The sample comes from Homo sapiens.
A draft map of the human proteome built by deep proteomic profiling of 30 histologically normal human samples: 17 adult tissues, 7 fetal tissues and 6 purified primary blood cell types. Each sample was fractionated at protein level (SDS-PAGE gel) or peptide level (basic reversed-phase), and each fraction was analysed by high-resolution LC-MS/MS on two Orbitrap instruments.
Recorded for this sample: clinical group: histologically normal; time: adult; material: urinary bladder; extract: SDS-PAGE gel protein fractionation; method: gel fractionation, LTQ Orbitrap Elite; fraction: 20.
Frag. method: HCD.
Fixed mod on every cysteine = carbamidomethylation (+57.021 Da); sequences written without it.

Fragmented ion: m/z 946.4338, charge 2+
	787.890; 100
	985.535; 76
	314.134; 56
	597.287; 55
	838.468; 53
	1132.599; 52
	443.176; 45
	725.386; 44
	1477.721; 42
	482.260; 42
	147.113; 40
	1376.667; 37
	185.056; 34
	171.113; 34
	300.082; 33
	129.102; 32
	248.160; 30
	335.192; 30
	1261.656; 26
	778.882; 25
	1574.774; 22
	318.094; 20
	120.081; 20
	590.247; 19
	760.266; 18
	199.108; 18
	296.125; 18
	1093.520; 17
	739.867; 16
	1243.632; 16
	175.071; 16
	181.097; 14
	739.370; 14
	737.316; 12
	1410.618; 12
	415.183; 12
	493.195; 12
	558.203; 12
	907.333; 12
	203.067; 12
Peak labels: 147.113: y1 +K, 248.160: y2 +T, 335.192: y3 +S, 482.260: y4 +F, 597.287: y5 +D, 725.386: y6 +K, 838.468: y7 +L, 985.535: y8 +F, 1132.599: y9 +F, 1261.656: y10 +E, 1376.667: y11 +D, 1477.721: y12 +T, 739.370: y12 2+, 1574.774: y13 +P, 787.890: y13 2+, 203.067: b2 +N[+0.9840]S, 318.094: b3 +D, 760.266: b7, 907.333: b8 +F, 1410.618: b12, 129.102: y1-H2O, 1243.632: y10-H2O, 778.882: y13-H2O 2+, 185.056: b2-H2O, 300.082: b3-H2O, 175.071: a2, 171.113: int(PT-CO), 181.097: int(PT-H2O), 199.108: int(PT), 296.125: int(DPT-H2O), 314.134: int(DPT), 443.176: int(PTDE), 493.195: int(TDEF), 590.247: int(PTDEF), 737.316: int(PTDEFF), 120.081: immonium F, 739.867: y12 2+ iso1
Sequence: N[+0.9840]SDPTDEFFLKDFSTK [high, 99%]
Modifications: deamidation on N1
Precursor error: +0.4 ppm
Bond coverage: 14 of 15
Source protein: Collagen alpha-3(VI) chain (COL6A3, P12111)
Taxon: Homo sapiens
Order not shown by the fragments: N1-S2